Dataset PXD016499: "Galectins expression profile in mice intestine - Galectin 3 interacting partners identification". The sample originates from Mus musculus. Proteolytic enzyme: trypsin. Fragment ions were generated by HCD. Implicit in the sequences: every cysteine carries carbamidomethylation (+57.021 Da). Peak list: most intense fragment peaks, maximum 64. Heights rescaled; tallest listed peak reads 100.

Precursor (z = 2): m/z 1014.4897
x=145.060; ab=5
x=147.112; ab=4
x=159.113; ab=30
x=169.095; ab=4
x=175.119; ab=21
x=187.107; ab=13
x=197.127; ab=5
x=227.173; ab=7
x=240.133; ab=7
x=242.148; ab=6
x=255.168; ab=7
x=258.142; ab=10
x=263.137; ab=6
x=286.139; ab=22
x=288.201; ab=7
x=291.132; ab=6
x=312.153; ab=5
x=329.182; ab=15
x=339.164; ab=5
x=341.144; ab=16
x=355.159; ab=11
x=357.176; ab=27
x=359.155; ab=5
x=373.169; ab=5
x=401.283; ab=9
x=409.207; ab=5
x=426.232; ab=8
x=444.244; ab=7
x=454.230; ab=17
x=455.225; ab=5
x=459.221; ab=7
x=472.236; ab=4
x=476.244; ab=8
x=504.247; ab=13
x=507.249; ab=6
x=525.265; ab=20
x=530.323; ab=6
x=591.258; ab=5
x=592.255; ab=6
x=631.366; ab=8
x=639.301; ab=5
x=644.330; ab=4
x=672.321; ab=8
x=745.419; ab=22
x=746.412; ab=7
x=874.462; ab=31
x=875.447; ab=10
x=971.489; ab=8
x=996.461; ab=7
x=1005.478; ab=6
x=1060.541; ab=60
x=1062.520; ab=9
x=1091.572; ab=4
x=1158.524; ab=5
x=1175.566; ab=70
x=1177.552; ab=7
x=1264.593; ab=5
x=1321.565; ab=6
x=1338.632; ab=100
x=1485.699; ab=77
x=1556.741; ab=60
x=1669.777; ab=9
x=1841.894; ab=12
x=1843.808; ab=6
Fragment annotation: 159.113 -> a(2), 169.095 -> b(2)-H2O, 175.119 -> y(1), 187.107 -> b(2), 227.173 -> internal LI, 242.148 -> internal GLA, 286.139 -> internal N(+0.98)GL, 288.201 -> y(2), 341.144 -> b(4)-H2O, 357.176 -> internal N(+0.98)GLA, 359.155 -> b(4), 401.283 -> y(3), 444.244 -> a(5), 454.230 -> b(5)-H2O, 472.236 -> b(5), 525.265 -> b(6)-H2O, 530.323 -> y(4), 745.419 -> y(6), 874.462 -> y(7), 1005.478 -> prec-H2O^2, 1060.541 -> y(8), 1175.566 -> y(9), 1338.632 -> y(10), 1485.699 -> y(11), 1556.741 -> y(12)
Proposed peptides:
- SVN(+0.98)GLAFYDWENTELIR (prob. 98%)
Modifications: deamidation on N3
Monoisotopic mass: 2026.9636 Da
Precursor mass error: +0.6 ppm
Explained intensity: 71%
Protein: Coatomer subunit beta' (Copb2, O55029)
Organism: Mus musculus
Neutral mass: 2026.965 Da